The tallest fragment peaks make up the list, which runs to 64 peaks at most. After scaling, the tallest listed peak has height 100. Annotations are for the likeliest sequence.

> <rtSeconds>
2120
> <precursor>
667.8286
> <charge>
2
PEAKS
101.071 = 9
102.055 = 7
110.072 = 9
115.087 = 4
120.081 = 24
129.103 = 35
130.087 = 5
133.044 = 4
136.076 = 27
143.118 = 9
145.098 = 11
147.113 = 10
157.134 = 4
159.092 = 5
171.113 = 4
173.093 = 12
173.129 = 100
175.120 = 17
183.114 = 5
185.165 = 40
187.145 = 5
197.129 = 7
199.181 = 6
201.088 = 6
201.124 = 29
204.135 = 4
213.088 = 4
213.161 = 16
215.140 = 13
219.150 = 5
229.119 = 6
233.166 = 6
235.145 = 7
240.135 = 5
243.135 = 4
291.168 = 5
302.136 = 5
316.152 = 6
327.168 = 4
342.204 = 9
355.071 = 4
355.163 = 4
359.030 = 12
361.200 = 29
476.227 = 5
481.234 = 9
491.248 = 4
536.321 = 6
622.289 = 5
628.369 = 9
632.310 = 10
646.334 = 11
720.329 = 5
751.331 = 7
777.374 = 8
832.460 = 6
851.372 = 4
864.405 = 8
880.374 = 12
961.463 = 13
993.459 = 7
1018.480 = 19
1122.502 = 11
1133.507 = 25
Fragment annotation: {"y1 +K": 147.113, "y2 +G": 204.135, "y3 +S": 291.168, "y5 +EA": 491.248, "y6 +M": 622.289, "y7 +E": 751.331, "y8 +E": 880.374, "y9 +I": 993.459, "y10 +E": 1122.502, "b2 +LV": 213.161, "b3 +E": 342.204, "y1-H2O": 129.103, "y1-NH3": 130.087, "a2": 185.165, "E immonium": 102.055}
Proposed sequence: LVEIEEMEASGK (almost certain, 99%)
Mods: none
Monoisotopic mass: 1333.6435 Da
Explained intensity: 24%
Bonds covered: 9 of 11
Observed mass: 1333.643 Da
Order taken from the database: L1-V2, E8-A9

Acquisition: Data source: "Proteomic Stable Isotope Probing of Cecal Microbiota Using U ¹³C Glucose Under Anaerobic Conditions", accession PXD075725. Conditions of this sample: organism: mouse cecal microbiota; treatment: 100% U-13C glucose labelling; medium: deoxygenated M9 medium with 0.3 g/L sodium thioglycolate; setting: anaerobic incubation. The peptides result from digestion with trypsin. Instrument: Orbitrap Fusion Lumos; fragmentation: HCD.